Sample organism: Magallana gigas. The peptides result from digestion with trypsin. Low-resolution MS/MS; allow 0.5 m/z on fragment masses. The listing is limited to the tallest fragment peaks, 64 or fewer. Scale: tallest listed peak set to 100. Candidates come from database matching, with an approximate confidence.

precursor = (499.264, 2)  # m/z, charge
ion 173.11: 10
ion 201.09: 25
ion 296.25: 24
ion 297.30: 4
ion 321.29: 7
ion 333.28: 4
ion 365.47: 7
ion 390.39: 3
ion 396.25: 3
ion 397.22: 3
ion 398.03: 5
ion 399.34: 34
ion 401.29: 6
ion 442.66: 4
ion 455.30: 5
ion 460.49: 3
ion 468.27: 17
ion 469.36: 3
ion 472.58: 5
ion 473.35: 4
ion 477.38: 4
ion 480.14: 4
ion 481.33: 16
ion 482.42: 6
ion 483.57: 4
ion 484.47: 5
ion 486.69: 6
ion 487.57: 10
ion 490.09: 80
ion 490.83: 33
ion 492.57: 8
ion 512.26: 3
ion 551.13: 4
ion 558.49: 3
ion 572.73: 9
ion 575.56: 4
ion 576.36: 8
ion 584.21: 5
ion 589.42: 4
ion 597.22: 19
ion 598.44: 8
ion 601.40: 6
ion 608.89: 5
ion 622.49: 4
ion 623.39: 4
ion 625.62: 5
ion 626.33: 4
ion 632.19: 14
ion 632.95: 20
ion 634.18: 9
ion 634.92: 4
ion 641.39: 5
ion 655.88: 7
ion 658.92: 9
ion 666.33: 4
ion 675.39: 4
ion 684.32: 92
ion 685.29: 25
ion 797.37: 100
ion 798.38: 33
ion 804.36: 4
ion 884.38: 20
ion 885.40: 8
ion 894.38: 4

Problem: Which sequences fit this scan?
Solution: LSISEFSSK
Probability: 0.99

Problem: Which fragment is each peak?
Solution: 797.37: y7, 684.32: y6, 490.09: p-H2O^2, 399.34: y7^2, 798.38: y7 iso1, 685.29: y6 iso1, 201.09: b2, 296.25: b3-H2O, 884.38: y8, 597.22: y5, 468.27: y4, 173.11: a2, 885.40: y8 iso1, 321.29: y3, 401.29: b4, 666.33: y6-H2O, 442.66: y8^2, 469.36: y4 iso1, 512.26: b5-H2O

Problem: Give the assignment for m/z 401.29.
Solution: The annotation at m/z 401.29 is b4, which stands for the first 4 residues (LSIS), charge 1+.

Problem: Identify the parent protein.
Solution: Putative metal tolerance protein C3 (CGI_10025683, K1QWV5), residues 108 to 116 (shared; other genes: 2).

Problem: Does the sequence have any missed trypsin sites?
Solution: Missed cleavages: none.